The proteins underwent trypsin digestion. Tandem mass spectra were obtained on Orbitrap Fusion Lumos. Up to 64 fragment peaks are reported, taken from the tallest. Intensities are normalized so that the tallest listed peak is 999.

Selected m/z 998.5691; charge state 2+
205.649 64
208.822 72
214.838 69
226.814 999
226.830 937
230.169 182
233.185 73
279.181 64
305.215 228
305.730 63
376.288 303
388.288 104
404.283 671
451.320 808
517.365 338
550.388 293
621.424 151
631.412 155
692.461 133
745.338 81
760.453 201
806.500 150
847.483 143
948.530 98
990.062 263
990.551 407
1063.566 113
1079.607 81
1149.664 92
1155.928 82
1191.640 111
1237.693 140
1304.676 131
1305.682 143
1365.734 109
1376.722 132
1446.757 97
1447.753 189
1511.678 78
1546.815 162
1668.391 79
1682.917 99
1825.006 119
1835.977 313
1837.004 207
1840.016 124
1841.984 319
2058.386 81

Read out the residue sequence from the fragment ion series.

The neutral mass is 1995.124 Da for the 2+ precursor at m/z 998.5691.

y ions read from the C-terminal end; the starting point is water plus a proton (19.018):
y1 451.320: +432.302 = K(+304.21)
y2 550.388: +99.068 = V
y3 621.424: +71.036 = A
y4 692.461: +71.037 = A
y5 806.500: +114.039 = N
y(n) 1149.664: +343.164 = a gap (residues unknown)
y(n) 1365.734: +216.070 = maybe D + T, or E + S; order not shown
Subtract the last y ion from the whole peptide (MH+): 630.40 = a gap (residues unknown)

b-ion ladder, read starting at the N-terminus, from a single proton (1.007):
b1 404.283: +403.276 = V with the terminal +304.21
b2 517.365: +113.082 = L/I
b3 631.412: +114.047 = N
b4 760.453: +129.041 = E
b5 847.483: +87.030 = S
b6 948.530: +101.047 = T
b(n) 1304.676: +356.146 = a gap (residues unknown)
b(n) 1446.757: +142.081 = a mass that would fit A + A
Step from the final b ion to the whole peptide (MH+ - H2O): 531.36 = maybe K(+304.21) + V; order not shown

Joining the ladders at b 948.530 and y 806.500: 242.11 = maybe E + L/I, or N + Q; order not shown

Sequence with mass gaps: [TMTpro]-VLNEST<242.11>NAAVK[TMTpro]. L is written for L/I.

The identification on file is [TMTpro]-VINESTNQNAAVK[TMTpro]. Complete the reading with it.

242.11 Da is NQ, whose residues add up to 242.102.
Peptide mass: 1995.125 Da (calculated).

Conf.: 99%
Annotation: 305.215 intact tag; 376.288 a1; 404.283 b1; 451.320 y1; 517.365 b2; 550.388 y2; 621.424 y3; 631.412 b3; 692.461 y4; 760.453 b4; 806.500 y5; 847.483 b5; 948.530 b6; 990.062 precursor-NH3 2+; 1149.664 y8; 1304.676 b9; 1305.682 b9 iso1; 1365.734 y10; 1446.757 b11